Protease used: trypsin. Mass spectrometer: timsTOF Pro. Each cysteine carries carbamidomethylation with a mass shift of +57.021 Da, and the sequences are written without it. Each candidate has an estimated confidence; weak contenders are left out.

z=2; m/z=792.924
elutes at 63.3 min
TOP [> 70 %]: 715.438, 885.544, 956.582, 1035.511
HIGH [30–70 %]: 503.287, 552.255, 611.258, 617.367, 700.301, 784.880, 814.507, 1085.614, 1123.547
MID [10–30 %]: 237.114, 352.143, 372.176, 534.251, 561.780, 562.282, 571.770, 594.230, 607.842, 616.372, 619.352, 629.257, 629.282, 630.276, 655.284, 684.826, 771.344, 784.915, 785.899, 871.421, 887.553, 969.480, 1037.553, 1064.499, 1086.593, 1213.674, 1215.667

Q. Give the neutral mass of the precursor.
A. The neutral mass is 1583.833 Da, from (m/z − 1.00728) × 2.

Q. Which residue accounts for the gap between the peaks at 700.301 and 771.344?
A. With a residue mass of 71.037, alanine (A) matches the gap of 71.043.

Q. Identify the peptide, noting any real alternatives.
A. EIEQEAAVVLSQLR
Confidence: confident

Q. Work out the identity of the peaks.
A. y4+ = 503.287; y5+ = 616.372; y6+ = 715.438; y7+ = 814.507; y8+ = 885.544; y9+ = 956.582; y10+ = 1085.614; y11+ = 1213.674; b3+ = 372.176; b5+ = 629.282; b6+ = 700.301; b7+ = 771.344; b9+ = 969.480; b5-H2O+ = 611.258

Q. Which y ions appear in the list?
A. y4, y5, y6, y7, y8, y9, y10 and y11.

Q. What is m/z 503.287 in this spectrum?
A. The peak at m/z 503.287 belongs to y4+, i.e. the last 4 residues (SQLR), charge 1+.